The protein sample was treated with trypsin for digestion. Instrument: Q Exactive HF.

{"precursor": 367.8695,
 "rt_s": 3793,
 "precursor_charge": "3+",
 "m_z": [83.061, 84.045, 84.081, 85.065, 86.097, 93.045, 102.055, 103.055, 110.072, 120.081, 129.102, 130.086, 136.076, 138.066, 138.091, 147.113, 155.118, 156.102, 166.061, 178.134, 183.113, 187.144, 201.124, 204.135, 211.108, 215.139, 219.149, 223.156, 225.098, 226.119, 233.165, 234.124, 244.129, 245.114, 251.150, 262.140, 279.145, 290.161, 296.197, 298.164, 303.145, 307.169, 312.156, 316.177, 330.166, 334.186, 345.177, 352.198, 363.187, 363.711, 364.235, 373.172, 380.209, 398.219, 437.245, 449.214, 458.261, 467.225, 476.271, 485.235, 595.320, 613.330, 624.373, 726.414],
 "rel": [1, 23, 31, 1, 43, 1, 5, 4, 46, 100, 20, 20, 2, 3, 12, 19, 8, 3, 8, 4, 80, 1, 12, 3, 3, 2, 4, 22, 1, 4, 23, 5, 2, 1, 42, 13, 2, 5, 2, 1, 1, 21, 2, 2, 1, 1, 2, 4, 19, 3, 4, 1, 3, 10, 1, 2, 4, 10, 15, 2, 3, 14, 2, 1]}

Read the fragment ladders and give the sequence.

The precursor sits at m/z 367.8695 with charge 3+, so the neutral mass is 1100.587 Da.

y ions in order from the C-terminus, measured from water plus a proton (19.018):
y1 147.113: +128.095 = K
y2 262.140: +115.027 = D
y3 363.187: +101.047 = T
y4 476.271: +113.084 = L/I
y5 613.330: +137.059 = H
y6 726.414: +113.084 = L/I
Intact peptide (MH+) less the final y ion: 375.18 = a gap that this step does not resolve

That gives <gap 375.18>LHLTDK; these steps do not settle the rest. Mass does not tell L from I, so L stands for either.

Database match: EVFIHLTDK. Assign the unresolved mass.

Gap 375.18 -> EVF (375.179)
Its calculated mass is 1100.587 Da, and the precursor gives 1100.587.

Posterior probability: 99%
Peaks accounted for:
mz,ion
84.045,imm. E-18
84.081,imm. K-17
86.097,imm. L/I
102.055,a1
110.072,imm. H
120.081,imm. F
129.102,y1-18
130.086,y1-17
147.113,y1
187.144,int(LT-28)
201.124,a2
211.108,b2-18
215.139,int(LT)
223.156,int(IH-28)
244.129,y2-18
245.114,y2-17
251.150,int(IH)
262.140,y2
298.164,y5-18(2+)
307.169,y5(2+)
312.156,int(LTD-18)
330.166,int(LTD)
334.186,int(HLT-18)
345.177,y3-18
352.198,int(HLT)
363.187,y3
363.711,y6(2+)
364.235,int(IHL)
398.219,int(FIH)
437.245,y7(2+)
458.261,y4-18
467.225,int(HLTD)
476.271,y4
595.320,y5-18
613.330,y5
726.414,y6